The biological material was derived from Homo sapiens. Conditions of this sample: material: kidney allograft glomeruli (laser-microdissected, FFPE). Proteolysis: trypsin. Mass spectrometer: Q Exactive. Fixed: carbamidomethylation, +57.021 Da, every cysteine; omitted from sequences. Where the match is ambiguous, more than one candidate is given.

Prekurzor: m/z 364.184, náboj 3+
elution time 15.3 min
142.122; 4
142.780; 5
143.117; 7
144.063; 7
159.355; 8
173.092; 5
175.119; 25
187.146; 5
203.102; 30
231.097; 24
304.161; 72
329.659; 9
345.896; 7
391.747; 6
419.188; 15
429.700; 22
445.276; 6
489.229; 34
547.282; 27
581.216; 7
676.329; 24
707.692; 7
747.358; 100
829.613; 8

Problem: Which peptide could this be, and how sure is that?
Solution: ITEAEKN(+0.98)ER
Probability: 99%

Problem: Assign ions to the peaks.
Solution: 747.358 -> y6, 304.161 -> y2, 489.229 -> y8(2+), 203.102 -> int TE-CO, 547.282 -> y4, 175.119 -> y1, 231.097 -> int TE, 676.329 -> y5, 429.700 -> y7-H2O(2+), 419.188 -> y3, 329.659 -> y5-H2O(2+), 187.146 -> a2

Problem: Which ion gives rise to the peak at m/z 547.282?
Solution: m/z 547.282, ion y4, the last 4 residues (KNER), charge 1+.

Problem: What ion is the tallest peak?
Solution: Identity of m/z 747.358: y6 - the last 6 residues (AEKNER), charge 1+.

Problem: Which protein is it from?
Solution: Ezrin (EZR, P15311), residues 518 to 526.

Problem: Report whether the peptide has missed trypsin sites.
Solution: 1 altogether: after K6.